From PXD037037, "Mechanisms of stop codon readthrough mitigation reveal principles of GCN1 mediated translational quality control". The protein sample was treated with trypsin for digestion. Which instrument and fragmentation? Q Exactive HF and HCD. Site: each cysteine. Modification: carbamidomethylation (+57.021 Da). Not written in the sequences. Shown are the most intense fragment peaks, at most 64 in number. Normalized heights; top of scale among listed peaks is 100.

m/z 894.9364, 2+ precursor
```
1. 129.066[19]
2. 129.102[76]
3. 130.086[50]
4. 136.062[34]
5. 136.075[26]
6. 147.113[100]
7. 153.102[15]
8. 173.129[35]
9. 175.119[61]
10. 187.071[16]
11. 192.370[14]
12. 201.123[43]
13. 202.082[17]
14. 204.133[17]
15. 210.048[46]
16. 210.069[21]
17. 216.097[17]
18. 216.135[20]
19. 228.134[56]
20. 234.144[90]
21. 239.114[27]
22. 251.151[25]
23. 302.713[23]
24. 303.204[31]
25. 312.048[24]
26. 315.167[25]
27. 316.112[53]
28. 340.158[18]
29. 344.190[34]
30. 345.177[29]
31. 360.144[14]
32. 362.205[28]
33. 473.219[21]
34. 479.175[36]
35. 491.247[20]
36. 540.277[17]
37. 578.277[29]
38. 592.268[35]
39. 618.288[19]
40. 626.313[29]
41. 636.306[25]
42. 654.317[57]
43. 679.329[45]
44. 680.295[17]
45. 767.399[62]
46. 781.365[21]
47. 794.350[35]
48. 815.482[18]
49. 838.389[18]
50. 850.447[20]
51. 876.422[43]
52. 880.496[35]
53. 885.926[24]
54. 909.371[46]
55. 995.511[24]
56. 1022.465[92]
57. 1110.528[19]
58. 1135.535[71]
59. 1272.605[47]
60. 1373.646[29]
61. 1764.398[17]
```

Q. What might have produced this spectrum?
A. LNSTTHLIDDTSEQSK, probability 0.99

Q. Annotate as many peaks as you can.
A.
| m/z | ion |
|---|---|
| 129.102 | y1-H2O |
| 130.086 | y1-NH3 |
| 147.113 | y1 |
| 202.082 | int. NS |
| 216.097 | int. QS |
| 216.135 | y2-H2O |
| 228.134 | b2 |
| 234.144 | y2 |
| 239.114 | int. TH |
| 251.151 | int. HL |
| 315.167 | b3 |
| 340.158 | int. TTH |
| 344.190 | y3-H2O |
| 345.177 | y3-NH3 |
| 362.205 | y3 |
| 491.247 | y4 |
| 578.277 | y5 |
| 636.306 | b6-H2O |
| 654.317 | b6 |
| 679.329 | y6 |
| 767.399 | b7 |
| 781.365 | y14^2+ |
| 794.350 | y7 |
| 838.389 | y15^2+ |
| 880.496 | b8 |
| 885.926 | precursor-H2O^2+ |
| 909.371 | y8 |
| 995.511 | b9 |
| 1022.465 | y9 |
| 1110.528 | b10 |
| 1135.535 | y10 |
| 1272.605 | y11 |
| 1373.646 | y12 |

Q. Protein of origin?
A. Protein CLASP-2 (cls-2, P32744, Caenorhabditis elegans), residues 774 to 789.

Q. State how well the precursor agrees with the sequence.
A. The m/z should be 894.9341 in theory, so the error is +2.5 ppm.

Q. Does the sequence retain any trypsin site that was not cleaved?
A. No site was missed.